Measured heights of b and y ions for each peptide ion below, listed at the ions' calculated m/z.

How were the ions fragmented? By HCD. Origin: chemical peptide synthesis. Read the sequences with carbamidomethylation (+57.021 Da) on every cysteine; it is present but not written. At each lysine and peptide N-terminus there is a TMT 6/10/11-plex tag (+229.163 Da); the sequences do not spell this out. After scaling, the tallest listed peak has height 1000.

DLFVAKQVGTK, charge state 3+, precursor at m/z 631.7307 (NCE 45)
345.197 (1000) (b1)
376.276 (270) (y1)
458.281 (570) (b2)
477.323 (120) (y2)
534.345 (470) (y3)
559.869 (30) (y6^2)
566.860 (130) (b6^2)
595.387 (50) (y7^2)
605.350 (750) (b3)
630.889 (100) (b7^2)
633.413 (240) (y4)
644.921 (30) (y8^2)
680.424 (20) (b8^2)
704.418 (390) (b4)
708.934 (20) (b9^2)
718.456 (30) (y9^2)
759.458 (10) (b10^2)
761.472 (130) (y5)
774.997 (20) (y10^2)
775.455 (250) (b5)
1118.730 (20) (y6)
1132.713 (30) (b6)
1189.767 (20) (y7)
1260.772 (20) (b7)

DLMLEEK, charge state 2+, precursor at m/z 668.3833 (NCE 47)
345.197 (1000) (b1)
376.276 (200) (y1)
458.281 (530) (b2)
505.318 (140) (y2)
589.322 (450) (b3)
634.361 (80) (y3)
702.406 (110) (b4)
747.445 (40) (y4)
831.448 (90) (b5)
878.485 (30) (y5)

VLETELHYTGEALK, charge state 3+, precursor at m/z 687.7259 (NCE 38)
329.239 (280) (b1)
376.276 (550) (y1)
442.323 (90) (b2)
489.360 (220) (y2)
526.303 (320) (b7^2)
560.397 (260) (y3)
571.365 (160) (b3)
574.319 (50) (y8^2)
607.835 (60) (b8^2)
658.358 (50) (b9^2)
672.413 (170) (b4)
686.869 (40) (b10^2)
689.440 (90) (y4)
746.461 (360) (y5)
751.390 (50) (b11^2)
801.456 (1000) (b5)
847.509 (510) (y6)
914.540 (830) (b6)
1010.572 (290) (y7)
1051.599 (40) (b7)
1147.631 (20) (y8)

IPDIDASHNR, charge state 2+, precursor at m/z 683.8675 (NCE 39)
175.119 (290) (y1)
289.162 (60) (y2)
343.254 (1000) (b1)
426.221 (70) (y3)
513.253 (80) (y4)
555.334 (280) (b3)
584.290 (900) (y5)
596.812 (30) (b9^2)
699.317 (100) (y6)
783.445 (170) (b5)
812.401 (400) (y7)
854.482 (60) (b6)
927.428 (50) (y8)
941.514 (80) (b7)
1024.481 (860) (y9)

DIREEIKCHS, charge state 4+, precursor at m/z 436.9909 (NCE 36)
106.050 (30) (y1)
243.109 (80) (y2)
307.695 (50) (b3^2)
345.197 (1000) (b1)
372.216 (40) (b4^2)
380.702 (10) (y4^2)
403.139 (20) (y3)
436.737 (220) (b5^2)
437.244 (130) (y5^2)
448.275 (290) (b7^3)
458.281 (50) (b2)
467.589 (110) (y9^3)
493.279 (70) (b6^2)
501.618 (190) (b8^3)
547.305 (10) (b9^3)
671.908 (10) (b7^2)
760.397 (10) (y4)
872.468 (10) (b5)
985.552 (10) (b6)

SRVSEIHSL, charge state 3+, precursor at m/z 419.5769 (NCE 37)
110.071 (760) (immonium H)
132.102 (90) (y1)
219.134 (100) (y2)
237.155 (30) (b2^2)
317.202 (10) (b1)
330.206 (40) (b4^2)
356.193 (30) (y3)
394.727 (1000) (b5^2)
451.269 (310) (b6^2)
519.798 (50) (b7^2)
788.446 (200) (b5)
901.530 (50) (b6)